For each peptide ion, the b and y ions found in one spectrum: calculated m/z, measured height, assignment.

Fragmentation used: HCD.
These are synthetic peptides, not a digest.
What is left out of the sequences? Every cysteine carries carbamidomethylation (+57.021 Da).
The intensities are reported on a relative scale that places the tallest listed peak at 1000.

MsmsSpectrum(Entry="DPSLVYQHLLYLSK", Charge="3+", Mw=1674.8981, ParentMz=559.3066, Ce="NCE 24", peaks=[(632.358,1000,"y10++"),(732.417,820,"y12++"),(582.824,640,"y9++"),(688.900,370,"y11++"),(213.087,280,"b2"),(300.119,200,"b3"),(623.376,100,"y5"),(512.271,90,"b5"),(873.519,90,"y7"),(413.203,80,"b4"),(234.145,70,"y2"),(510.292,70,"y4"),(736.460,70,"y6"),(437.263,60,"y7++"),(501.293,60,"y8++"),(147.113,40,"y1"),(347.229,40,"y3"),(1164.641,40,"y9"),(470.730,30,"b8++"),(780.943,30,"y13++"),(1001.578,30,"y8"),(527.272,20,"b9++"),(665.346,10,"b11++"),(675.335,10,"b6")])

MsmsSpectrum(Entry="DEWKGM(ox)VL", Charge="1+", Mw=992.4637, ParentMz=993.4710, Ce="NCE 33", peaks=[(763.308,1000,"b6"),(563.322,940,"y5"),(616.273,870,"b5"),(431.156,750,"b3"),(862.376,610,"b7"),(245.077,510,"b2"),(749.401,500,"y6"),(559.251,200,"b4"),(878.444,130,"y7"),(231.170,80,"y2"),(378.206,70,"y3")])

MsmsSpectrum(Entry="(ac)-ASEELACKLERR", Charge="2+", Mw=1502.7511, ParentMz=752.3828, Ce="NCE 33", peaks=[(175.119,1000,"y1"),(459.172,740,"b4"),(331.220,520,"y2"),(523.300,510,"y8++"),(330.130,470,"b3"),(587.822,430,"y9++"),(572.256,310,"b5"),(1329.647,200,"b11"),(201.087,190,"b2"),(466.758,170,"y7++"),(695.859,170,"y11++"),(1173.546,160,"b10"),(643.293,150,"b6"),(932.509,110,"y7"),(431.240,90,"y6++"),(652.343,80,"y10++"),(861.472,80,"y6"),(1044.503,70,"b9"),(573.347,60,"y4"),(701.442,60,"y5"),(460.263,40,"y3"),(665.327,40,"b11++"),(803.324,10,"b7")])

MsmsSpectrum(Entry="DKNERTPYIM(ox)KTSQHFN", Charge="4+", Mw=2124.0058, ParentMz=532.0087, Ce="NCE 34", peaks=[(133.061,1000,"y1"),(502.743,593,"b8++"),(559.285,360,"b9++"),(280.129,349,"y2"),(244.129,256,"b2"),(417.188,256,"y3"),(615.969,244,"b15+++"),(733.326,233,"y6"),(632.279,221,"y5"),(627.969,174,"y15+++"),(322.162,140,"b5++"),(461.224,116,"y11+++"),(372.685,105,"b6++"),(632.803,105,"b10++"),(358.172,93,"b3"),(421.212,93,"b7++"),(691.332,93,"y11++"),(861.421,93,"y7"),(431.214,81,"y7++"),(561.274,81,"y9++"),(589.954,81,"y14+++"),(1004.480,81,"b8"),(498.585,70,"b12+++"),(570.282,70,"b14+++"),(643.316,70,"b5"),(744.363,70,"b6"),(1005.497,58,"y16++"),(373.193,47,"b9+++"),(504.732,47,"y8++"),(546.940,47,"y13+++"),(1117.564,35,"b9")])

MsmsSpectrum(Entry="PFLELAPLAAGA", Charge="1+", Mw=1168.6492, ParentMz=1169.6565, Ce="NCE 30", peaks=[(499.287,1000,"y6"),(487.255,880,"b4"),(671.376,740,"b6"),(600.339,650,"b5"),(245.128,460,"b2"),(358.213,420,"b3"),(570.325,260,"y7"),(768.429,220,"b7"),(952.550,190,"b9"),(289.151,140,"y4"),(881.513,140,"b8"),(1023.587,140,"b10")])

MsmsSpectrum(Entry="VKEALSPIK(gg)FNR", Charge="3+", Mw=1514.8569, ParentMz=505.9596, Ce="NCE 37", peaks=[(678.368,1000,"y4"),(436.230,680,"y3"),(888.505,490,"y6"),(791.452,360,"y5"),(444.756,300,"y6++"),(975.537,270,"y7"),(628.366,220,"b6"),(175.119,170,"y1"),(289.162,120,"y2"),(228.171,100,"b2"),(488.272,60,"y7++"),(541.334,60,"b5"),(357.213,40,"b3"),(428.250,40,"b4"),(725.419,40,"b7"),(1088.621,40,"y8"),(339.688,20,"y4++")])

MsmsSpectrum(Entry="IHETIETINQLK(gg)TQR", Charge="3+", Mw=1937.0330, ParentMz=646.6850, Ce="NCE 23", peaks=[(646.363,1000,"y4"),(844.452,390,"y13++"),(404.225,270,"y3"),(759.447,270,"y5"),(251.150,230,"b2"),(1001.549,230,"y7"),(824.415,220,"b7"),(501.278,210,"y7++"),(590.304,180,"b10++"),(887.506,130,"y6"),(723.367,110,"b6"),(937.499,110,"b8"),(779.931,90,"y12++"),(767.915,80,"b12++"),(175.119,60,"y1"),(303.178,60,"y2"),(444.257,60,"y6++"),(526.275,60,"b9++"),(594.325,60,"b5"),(1051.542,60,"b9"),(1179.600,60,"b10"),(412.711,50,"b7++"),(608.344,50,"y9++"),(672.865,50,"y10++"),(469.253,40,"b8++"),(557.820,40,"y8++"),(729.407,40,"y11++"),(882.468,40,"b14++"),(323.685,30,"y4++"),(380.227,30,"y5++"),(481.241,30,"b4"),(818.439,30,"b13++"),(912.982,30,"y14++"),(1114.633,20,"y8"),(1292.684,20,"b11"),(1215.680,10,"y9")])

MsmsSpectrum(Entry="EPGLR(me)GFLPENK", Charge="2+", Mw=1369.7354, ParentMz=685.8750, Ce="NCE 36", peaks=[(261.156,1000,"y2"),(884.499,930,"b8"),(487.251,660,"y4"),(1110.594,570,"b10"),(227.103,430,"b2"),(147.113,320,"y1"),(621.354,310,"y11++"),(981.552,200,"b9"),(771.415,170,"b7"),(1224.637,150,"b11"),(442.753,80,"b8++"),(390.198,50,"y3"),(491.279,40,"b9++"),(567.325,40,"b5"),(600.335,40,"y5"),(1144.647,30,"y10")])

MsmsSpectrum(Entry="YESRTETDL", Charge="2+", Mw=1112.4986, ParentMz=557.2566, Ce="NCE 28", peaks=[(821.400,1000,"y7"),(982.411,760,"b8"),(293.113,420,"b2"),(247.129,390,"y2"),(867.384,350,"b7"),(766.337,340,"b6"),(132.102,320,"y1"),(950.443,310,"y8"),(491.709,280,"b8++"),(348.177,70,"y3"),(536.246,70,"b4"),(734.368,50,"y6"),(383.672,40,"b6++"),(637.294,40,"b5"),(434.196,30,"b7++"),(380.145,20,"b3")])